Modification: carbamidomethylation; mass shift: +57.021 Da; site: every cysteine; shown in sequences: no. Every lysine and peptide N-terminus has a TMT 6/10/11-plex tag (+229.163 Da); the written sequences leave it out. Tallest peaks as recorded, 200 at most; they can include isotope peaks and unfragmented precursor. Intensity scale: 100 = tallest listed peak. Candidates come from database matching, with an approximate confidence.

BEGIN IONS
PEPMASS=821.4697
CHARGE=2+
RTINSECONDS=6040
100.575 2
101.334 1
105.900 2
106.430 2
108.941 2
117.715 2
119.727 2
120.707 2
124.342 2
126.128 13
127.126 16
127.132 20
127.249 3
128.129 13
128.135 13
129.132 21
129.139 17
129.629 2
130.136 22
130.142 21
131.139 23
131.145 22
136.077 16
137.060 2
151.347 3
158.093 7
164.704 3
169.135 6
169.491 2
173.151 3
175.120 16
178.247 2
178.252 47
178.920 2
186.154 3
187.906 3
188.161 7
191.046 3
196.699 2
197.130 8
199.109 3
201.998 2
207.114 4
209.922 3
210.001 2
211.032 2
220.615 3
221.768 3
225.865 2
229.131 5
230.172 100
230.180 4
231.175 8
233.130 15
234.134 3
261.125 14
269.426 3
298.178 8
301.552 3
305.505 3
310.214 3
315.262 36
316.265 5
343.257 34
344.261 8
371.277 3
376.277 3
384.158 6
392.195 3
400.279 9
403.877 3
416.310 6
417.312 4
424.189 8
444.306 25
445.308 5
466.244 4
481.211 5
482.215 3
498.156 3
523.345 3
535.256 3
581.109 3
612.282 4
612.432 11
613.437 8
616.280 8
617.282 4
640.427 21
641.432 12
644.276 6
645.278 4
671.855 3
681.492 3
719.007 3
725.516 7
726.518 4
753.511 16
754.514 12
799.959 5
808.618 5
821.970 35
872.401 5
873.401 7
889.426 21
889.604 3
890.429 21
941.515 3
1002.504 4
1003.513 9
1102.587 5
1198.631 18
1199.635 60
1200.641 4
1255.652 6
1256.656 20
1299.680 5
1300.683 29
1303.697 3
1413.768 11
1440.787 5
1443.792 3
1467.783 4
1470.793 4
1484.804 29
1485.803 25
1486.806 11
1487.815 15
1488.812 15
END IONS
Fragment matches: 126.13 tag reporter, 127.13 tag reporter, 127.13 tag reporter, 128.13 tag reporter, 128.14 tag reporter, 129.13 tag reporter, 129.14 tag reporter, 130.14 tag reporter, 130.14 tag reporter, 131.14 tag reporter, 131.15 tag reporter, 136.08 immonium Y, 158.09 y(1)-NH3, 175.12 y(1), 229.13 y(2)-NH3, 230.17 whole tag, 231.18 whole tag M+1, 298.18 internal TPV, 310.21 internal PVI, 315.26 a(1), 316.27 a(1) M+1, 343.26 b(1), 344.26 b(1) M+1, 384.16 internal YYG, 392.20 y(3)-NH3, 416.31 a(2), 424.19 internal PYY, 444.31 b(2), 445.31 b(2) M+1, 466.24 y(4), 481.21 internal PYYG, 523.35 b(3)-H2O, 612.28 y(5)-NH3, 612.43 a(4), 613.44 a(4) M+1, 640.43 b(4), 641.43 b(4) M+1, 644.28 internal PYYGY, 645.28 internal PYYGY M+1, 725.52 a(5), 726.52 a(5) M+1, 753.51 b(5), 754.51 b(5) M+1, 872.40 y(7)-NH3, 889.43 y(7), 890.43 y(7) M+1, 1002.50 y(8), 1198.63 y(10), 1299.68 y(11)
Call: ITPVIPYYGYAR (0.99)
PTMs: only the fixed ones
Elemental formula: C77[13C]4H121N16[15N]O19
Monoisotopic mass: 1640.9129 Da
Error: +7.3 ppm
Intensity explained: 55%
Bonds covered: 6 of 11
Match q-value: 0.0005
Protein: Ribose-phosphate pyrophosphokinase (prs, B8FY56)
Position in protein: 87-98
Taxon: Desulfitobacterium hafniense
Precursor neutral mass: 1640.925 Da

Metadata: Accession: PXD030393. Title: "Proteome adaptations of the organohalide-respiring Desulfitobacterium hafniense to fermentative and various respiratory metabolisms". Species: Desulfitobacterium hafniense DCB-2. Sample details: strain: DCB-2; material: cells; extract: OFF-Gel peptide fraction; fraction: 12. Digestion was done with trypsin. How were the spectra acquired? On Orbitrap Fusion Lumos, using HCD.